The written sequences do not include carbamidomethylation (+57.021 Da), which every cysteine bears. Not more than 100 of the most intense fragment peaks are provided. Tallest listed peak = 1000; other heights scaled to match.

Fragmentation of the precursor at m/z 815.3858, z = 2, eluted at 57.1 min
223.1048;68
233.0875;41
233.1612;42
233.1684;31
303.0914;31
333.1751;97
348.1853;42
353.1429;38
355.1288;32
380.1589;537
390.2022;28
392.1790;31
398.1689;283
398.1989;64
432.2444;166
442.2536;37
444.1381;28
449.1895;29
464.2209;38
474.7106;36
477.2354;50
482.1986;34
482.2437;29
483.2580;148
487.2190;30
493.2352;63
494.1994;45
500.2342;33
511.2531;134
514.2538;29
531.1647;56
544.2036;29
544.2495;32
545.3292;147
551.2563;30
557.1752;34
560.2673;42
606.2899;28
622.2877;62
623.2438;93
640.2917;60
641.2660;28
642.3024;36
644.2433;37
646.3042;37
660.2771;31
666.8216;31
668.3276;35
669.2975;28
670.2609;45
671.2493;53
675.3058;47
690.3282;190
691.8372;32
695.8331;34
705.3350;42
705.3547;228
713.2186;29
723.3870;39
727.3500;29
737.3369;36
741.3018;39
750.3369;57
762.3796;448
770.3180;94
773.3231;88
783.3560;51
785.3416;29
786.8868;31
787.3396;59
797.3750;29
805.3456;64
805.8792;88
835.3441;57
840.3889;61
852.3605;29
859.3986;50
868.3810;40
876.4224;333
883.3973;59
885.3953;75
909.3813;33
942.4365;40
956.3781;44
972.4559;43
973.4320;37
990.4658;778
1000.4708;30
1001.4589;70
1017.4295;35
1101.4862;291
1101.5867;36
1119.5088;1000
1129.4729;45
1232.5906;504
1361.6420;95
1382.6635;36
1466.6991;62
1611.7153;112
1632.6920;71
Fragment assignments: 333.1751 y3+, 432.2444 y4+, 545.3292 y5+, 705.3547 y6+, 762.3796 y7+, 876.4224 y8+, 990.4658 y9+, 1119.5088 y10+, 1232.5906 y11+, 690.3282 y12++, 1466.6991 y13+, 398.1689 b3+, 511.2531 b4+, 640.2917 b5+, 868.3810 b7+, 859.3986 y8-NH3+, 972.4559 y9-H2O+, 973.4320 y9-NH3+, 487.2190 y9-NH3++, 1101.4862 y10-H2O+, 551.2563 y10-H2O++, 1361.6420 y12-H2O+, 233.0875 b2-H2O+, 380.1589 b3-H2O+, 622.2877 b5-H2O+, 223.1048 a2+, 483.2580 a4+, 840.3889 a7+, 390.2022 int. FIE, 477.2354 int. SFIE
Putative IDs:
* YSFIENNGCLVDAK (99%)
Mods: only the fixed ones
Elemental formula: C71H108N18O24S
Precursor mass error: +4.0 ppm
Bond coverage: 11 of 13
Neutral mass: 1628.757 Da
Order not fixed by the main ion series: D12-K14

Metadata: Digestion was done with trypsin. The mass spectrometer used for acquisition was timsTOF Pro.